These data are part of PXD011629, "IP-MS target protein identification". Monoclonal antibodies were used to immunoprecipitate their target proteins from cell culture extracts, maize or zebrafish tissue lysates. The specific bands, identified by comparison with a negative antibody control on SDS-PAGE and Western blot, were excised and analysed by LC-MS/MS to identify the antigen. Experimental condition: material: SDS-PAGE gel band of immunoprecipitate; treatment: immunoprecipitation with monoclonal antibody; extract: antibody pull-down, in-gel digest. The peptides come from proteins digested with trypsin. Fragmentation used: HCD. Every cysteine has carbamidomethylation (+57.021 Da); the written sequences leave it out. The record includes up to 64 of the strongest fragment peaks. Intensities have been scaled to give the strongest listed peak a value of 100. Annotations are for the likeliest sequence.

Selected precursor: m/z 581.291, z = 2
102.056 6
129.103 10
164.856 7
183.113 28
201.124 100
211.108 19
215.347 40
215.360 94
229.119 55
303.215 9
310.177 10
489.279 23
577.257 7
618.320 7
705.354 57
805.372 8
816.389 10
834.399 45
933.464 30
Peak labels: 102.06 a1, 129.10 y1-H2O, 201.12 a2, 211.11 b2-H2O, 229.12 b2, 303.22 y2, 310.18 b3-H2O, 489.28 y4, 618.32 y5, 705.35 y6, 816.39 y7-H2O, 834.40 y7, 933.46 y8
Best hit: EVVESEGERK 0.99
Mods: none
Molecular formula: C47H80N14O20
Calculated mass: 1160.5673 Da
Intensity explained: 67%
Backbone bonds with an ion: 6 of 9
From protein: SWI/SNF complex subunit SMARCC2 (SMARCC2, Q8TAQ2)
Protein's organism: Homo sapiens
Order taken from the database: E1-V2, G7-E8, R9-K10